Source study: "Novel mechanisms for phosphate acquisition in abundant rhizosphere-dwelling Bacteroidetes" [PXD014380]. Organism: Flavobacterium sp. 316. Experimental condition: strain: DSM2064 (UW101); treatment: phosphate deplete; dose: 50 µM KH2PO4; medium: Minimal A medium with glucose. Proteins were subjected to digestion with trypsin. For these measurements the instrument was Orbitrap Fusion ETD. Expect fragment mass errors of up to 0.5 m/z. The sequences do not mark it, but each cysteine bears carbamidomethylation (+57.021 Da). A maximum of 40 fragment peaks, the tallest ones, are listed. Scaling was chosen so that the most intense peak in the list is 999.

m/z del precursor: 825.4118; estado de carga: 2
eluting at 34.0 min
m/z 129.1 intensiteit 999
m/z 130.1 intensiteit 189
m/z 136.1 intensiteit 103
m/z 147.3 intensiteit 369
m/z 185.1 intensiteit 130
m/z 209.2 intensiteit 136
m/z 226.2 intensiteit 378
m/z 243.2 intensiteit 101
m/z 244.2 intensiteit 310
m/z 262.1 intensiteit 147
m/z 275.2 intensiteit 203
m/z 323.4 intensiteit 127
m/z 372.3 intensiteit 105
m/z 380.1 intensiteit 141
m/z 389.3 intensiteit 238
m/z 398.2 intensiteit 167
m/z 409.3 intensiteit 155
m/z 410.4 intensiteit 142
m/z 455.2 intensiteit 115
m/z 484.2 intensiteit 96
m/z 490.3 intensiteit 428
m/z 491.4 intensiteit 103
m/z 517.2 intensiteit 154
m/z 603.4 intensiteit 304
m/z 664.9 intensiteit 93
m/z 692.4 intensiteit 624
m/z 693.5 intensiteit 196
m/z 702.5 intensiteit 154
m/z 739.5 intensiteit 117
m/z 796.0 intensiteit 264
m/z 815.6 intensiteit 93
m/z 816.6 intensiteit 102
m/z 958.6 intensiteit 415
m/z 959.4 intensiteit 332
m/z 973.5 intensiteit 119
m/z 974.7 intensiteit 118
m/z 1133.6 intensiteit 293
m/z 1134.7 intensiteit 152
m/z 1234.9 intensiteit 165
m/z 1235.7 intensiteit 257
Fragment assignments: [(129.1, "y1-H2O"), (147.3, "y1"), (275.2, "y3"), (372.3, "y4-NH3"), (389.3, "y4"), (398.2, "b4-H2O"), (490.3, "y5"), (491.4, "y5+i"), (517.2, "b5"), (603.4, "y6"), (702.5, "y7"), (739.5, "y14²⁺"), (815.6, "y8"), (816.6, "prec-H2O²⁺"), (973.5, "y10"), (1133.6, "y11"), (1134.7, "y11+i"), (1234.9, "y12")]
Leading candidate: GDDKTCGTLVITNGAK, probability 0.99
Formula: C67H116N20O26S
Error: +0.0 ppm
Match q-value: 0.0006
Order taken from the database: G1-D2, D3-K4, G7-T8, G14-A15